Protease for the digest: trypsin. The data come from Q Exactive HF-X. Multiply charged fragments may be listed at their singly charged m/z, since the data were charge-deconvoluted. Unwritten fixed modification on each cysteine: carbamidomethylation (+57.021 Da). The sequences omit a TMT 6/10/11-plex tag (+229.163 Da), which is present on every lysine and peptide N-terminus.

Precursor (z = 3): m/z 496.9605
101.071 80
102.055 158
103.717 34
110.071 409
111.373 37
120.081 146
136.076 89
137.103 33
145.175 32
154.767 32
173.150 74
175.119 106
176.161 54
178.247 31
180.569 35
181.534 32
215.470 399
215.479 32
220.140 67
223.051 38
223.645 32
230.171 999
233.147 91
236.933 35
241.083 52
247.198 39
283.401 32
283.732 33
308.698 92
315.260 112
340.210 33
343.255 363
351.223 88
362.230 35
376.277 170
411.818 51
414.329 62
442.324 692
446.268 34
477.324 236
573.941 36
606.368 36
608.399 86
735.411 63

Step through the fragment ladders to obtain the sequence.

The precursor ion (m/z 496.9605, charge 3+) has a neutral mass of 1487.860 Da.

y ladder (C-terminus first), start = water + proton (19.018):
y1 376.277: +357.259 = K(+229.16)
y2 477.324: +101.047 = T
y3 606.368: +129.044 = E
y4 735.411: +129.043 = E
Taking the last y ion from MH+ leaves 753.46 = residues not identified by this step

b ladder from the N-terminus, baseline proton = 1.007:
b1 343.255: +342.248 = L/I with the terminal +229.16
b2 442.324: +99.069 = V

b 442.324 plus y 735.411 differs from the neutral mass plus two protons by 312.14 = residues not identified by this step

Sequence with mass gaps: LV[312.14 Da]EETK. Each L may be isoleucine.

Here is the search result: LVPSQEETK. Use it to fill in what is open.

PSQ weighs 312.143, for the gap of 312.14.
Calculated mass 1487.860 Da; observed 1487.860 Da.

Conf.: 0.99
Peaks accounted for:
- 230.171: tag ion
- 442.324: b2
- 343.255: b1
- 477.324: y2
- 376.277: y1
- 102.055: immonium E
- 315.260: a1
- 608.399: b4-H2O
- 101.071: immonium Q
- 735.411: y4
- 414.329: a2
- 606.368: y3